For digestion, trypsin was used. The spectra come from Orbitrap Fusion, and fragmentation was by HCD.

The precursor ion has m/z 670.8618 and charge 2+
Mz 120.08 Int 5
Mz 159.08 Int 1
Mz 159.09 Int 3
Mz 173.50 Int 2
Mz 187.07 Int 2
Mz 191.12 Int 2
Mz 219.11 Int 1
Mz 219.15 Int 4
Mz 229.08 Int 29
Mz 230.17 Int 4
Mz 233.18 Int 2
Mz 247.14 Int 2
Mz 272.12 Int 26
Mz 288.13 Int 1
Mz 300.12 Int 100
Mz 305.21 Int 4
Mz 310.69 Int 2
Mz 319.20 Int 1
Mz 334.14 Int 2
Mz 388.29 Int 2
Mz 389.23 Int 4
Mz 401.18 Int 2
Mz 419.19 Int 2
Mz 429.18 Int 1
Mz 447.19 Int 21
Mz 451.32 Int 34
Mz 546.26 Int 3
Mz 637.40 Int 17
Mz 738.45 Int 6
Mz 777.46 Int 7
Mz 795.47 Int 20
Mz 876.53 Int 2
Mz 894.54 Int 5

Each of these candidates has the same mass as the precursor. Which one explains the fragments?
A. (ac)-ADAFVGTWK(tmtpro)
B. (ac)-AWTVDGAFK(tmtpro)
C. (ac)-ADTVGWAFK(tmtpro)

The answer is A, (ac)-ADAFVGTWK(tmtpro).

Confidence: firm
Explained peaks:
ion	m/z
y1+	451.32
y2+	637.40
y3+	738.45
y4+	795.47
y5+	894.54
b2+	229.08
b3+	300.12
b4+	447.19
b5+	546.26
y4-H2O+	777.46
y4-H2O++	389.23
y5-H2O+	876.53
b4-H2O+	429.18
a3+	272.12
a4+	419.19
GT internal	159.08
DA internal	187.07
AF-CO internal	191.12
AF internal	219.11
FV-CO internal	219.15
FV internal	247.14
TW internal	288.13
DAF internal	334.14
imm(F)	120.08
imm(W)	159.09
whole tag	305.21